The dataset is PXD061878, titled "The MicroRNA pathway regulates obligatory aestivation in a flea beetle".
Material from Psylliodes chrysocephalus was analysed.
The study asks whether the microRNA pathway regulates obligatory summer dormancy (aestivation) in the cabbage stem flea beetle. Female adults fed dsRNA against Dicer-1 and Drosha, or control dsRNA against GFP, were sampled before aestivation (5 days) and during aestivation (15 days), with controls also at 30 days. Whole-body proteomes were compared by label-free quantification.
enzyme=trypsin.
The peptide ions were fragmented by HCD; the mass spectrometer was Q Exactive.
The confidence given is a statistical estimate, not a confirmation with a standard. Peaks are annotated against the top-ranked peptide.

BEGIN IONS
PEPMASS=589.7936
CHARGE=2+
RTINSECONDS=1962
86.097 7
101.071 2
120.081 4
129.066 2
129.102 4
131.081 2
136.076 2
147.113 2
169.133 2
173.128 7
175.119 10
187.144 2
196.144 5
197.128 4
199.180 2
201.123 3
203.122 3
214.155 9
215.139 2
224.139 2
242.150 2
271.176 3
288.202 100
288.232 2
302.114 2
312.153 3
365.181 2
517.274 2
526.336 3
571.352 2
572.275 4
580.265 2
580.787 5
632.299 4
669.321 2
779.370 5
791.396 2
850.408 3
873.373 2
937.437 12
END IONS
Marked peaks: y1+ at 175.119, y2+ at 288.202, y4+ at 517.274, y5+ at 632.299, y6+ at 779.370, y7+ at 850.408, y8+ at 937.437, b2+ at 242.150, y2-NH3+ at 271.176, b2-H2O+ at 224.139, b3-NH3+ at 312.153, b8-H2O+ at 873.373, a1+ at 101.071, a2+ at 214.155, parent-H2O++ at 580.787, IS-CO internal at 173.128, IS internal at 201.123, L/I immonium at 86.097, F immonium at 120.081
ID: QISAFDNDLR [confident, 99%]
Explained intensity: 79%
Organism: Psylliodes chrysocephalus
Precursor neutral mass: 1177.573 Da
Order taken from the database: Q1-I2, N7-D8